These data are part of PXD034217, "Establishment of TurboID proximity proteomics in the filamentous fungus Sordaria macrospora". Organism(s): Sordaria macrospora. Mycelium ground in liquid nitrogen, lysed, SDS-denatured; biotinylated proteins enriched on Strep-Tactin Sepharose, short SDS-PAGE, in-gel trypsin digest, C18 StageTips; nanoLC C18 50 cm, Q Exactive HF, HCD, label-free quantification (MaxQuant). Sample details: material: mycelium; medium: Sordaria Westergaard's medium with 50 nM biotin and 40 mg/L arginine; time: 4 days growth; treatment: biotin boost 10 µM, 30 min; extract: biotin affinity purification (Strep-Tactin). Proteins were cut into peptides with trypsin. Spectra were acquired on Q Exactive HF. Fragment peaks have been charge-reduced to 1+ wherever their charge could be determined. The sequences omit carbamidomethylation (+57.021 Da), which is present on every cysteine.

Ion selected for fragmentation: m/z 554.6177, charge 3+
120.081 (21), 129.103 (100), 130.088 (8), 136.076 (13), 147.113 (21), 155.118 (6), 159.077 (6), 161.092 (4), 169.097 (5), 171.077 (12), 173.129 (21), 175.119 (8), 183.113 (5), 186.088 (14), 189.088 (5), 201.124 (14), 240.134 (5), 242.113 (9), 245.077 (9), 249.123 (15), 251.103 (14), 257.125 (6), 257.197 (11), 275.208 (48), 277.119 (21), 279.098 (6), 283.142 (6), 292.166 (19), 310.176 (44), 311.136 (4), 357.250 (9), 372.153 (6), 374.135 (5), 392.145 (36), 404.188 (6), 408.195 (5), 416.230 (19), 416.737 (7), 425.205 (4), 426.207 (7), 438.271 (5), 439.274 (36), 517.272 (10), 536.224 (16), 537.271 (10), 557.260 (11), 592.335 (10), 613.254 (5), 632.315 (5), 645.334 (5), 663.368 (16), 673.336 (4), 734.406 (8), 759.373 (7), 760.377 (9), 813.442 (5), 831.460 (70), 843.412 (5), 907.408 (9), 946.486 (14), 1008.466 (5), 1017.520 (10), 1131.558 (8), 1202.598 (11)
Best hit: LSTSAANADPAATTDKK 99%
Mods: none
Chemical formula: C68H116N20O28
Calculated monoisotopic mass: 1660.8268 Da
Backbone bonds with an ion: 11 of 16
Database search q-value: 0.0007
Protein: Uncharacterized protein (SMACR_01839, A0A8S9A0M4)
Order not fixed by the main ion series: L1-S2, T3-A5, T13-D15
Explained peaks:
147.113: y1 +K
275.208: y2 +K
592.335: y5 +TTD
663.368: y6 +A
734.406: y7 +A
831.460: y8 +P
416.230: y8²⁺
946.486: y9 +D
1017.520: y10 +A
1131.558: y11 +N
1202.598: y12 +A
201.124: b2 +LS
129.103: y1-H2O
130.088: y1-NH3
257.197: y2-H2O
813.442: y8-H2O
183.113: b2-H2O
173.129: a2
240.134: internal-PAA
257.125: internal-AAN
372.153: internal-ANAD
557.260: internal-PAATTD